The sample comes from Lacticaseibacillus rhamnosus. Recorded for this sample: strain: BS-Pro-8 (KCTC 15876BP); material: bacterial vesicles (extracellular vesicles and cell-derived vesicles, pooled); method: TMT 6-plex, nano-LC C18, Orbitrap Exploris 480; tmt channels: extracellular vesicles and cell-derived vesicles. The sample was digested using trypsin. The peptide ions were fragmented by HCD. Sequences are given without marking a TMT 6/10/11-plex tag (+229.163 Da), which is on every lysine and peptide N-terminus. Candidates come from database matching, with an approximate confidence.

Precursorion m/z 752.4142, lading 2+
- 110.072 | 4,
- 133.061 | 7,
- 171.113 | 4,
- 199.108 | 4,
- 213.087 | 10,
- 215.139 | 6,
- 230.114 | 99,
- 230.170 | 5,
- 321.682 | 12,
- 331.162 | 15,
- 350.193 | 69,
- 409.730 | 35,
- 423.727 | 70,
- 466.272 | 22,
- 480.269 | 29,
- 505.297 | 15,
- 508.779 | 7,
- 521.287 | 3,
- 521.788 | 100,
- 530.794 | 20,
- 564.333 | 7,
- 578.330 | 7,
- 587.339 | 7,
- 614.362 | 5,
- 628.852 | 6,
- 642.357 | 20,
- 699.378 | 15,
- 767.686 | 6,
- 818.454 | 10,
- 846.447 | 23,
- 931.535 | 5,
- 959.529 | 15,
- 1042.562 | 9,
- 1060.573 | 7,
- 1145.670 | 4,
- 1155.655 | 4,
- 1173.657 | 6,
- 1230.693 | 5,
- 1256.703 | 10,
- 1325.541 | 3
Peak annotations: 133.06 y1 +N, 230.11 y2 +P, 331.16 y3 +T, 505.30 b3 +GFA, 642.36 b4 +H, 699.38 b5 +G, 846.45 b6 +F, 423.73 b6++, 959.53 b7 +I, 480.27 b7++, 1060.57 b8 +T, 530.79 b8++, 1173.66 b9 +L, 587.34 b9++, 213.09 y2-NH3, 1042.56 b8-H2O, 521.79 b8-H2O++, 1155.66 b9-H2O, 578.33 b9-H2O++, 1256.70 b10-H2O, 628.85 b10-H2O++, 614.36 a4, 818.45 a6, 931.54 a7, 1145.67 a9, 171.11 internal TP-CO, 199.11 internal TP, 215.14 internal IT, 110.07 Imm-H, 230.17 tag ion
Possible identities:
#1 GFAHGFITLTPN, 99%
Calculated monoisotopic mass: 1502.8085 Da
Precursor mass error: +3.6 ppm
Backbone bonds with an ion: 9 of 11
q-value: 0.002